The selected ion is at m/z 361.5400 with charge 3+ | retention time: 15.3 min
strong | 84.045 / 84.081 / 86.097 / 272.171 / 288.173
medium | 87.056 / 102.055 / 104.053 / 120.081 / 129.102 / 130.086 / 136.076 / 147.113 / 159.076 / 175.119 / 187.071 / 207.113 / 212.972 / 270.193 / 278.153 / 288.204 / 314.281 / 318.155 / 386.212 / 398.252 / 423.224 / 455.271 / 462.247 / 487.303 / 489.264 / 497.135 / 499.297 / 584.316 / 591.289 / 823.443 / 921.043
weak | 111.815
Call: RLQGELNPR - 99%
Molecular formula: C45H79N17O14
Share of listed intensity explained: 44%
Bond coverage: 7 of 8
Source protein: Cardiotrophin-1 (CTF1, A0A3Q1LWW2)
Protein positions: 191-199
Observed mass: 1081.598 Da
Order not fixed by the main ion series: R1-L2
Interpreted peaks:
84.045 imm. E-H2O
86.097 imm. L/I
87.056 imm. N
102.055 imm. E
175.119 y1
270.193 b2
272.171 y2
386.212 y3
398.252 b3
455.271 b4
499.297 y4
584.316 b5

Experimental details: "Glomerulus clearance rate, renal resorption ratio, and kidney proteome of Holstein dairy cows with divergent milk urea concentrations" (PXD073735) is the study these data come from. Sampled organism(s): Bos taurus. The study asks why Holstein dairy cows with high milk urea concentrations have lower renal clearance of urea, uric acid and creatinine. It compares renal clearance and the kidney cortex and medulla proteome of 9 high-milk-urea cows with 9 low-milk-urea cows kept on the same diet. Experimental condition: strain: German Holstein; material: kidney cortex and medulla; medium: total mixed ration, 15% crude protein. The digestion used trypsin. These spectra were measured on Q Exactive HF.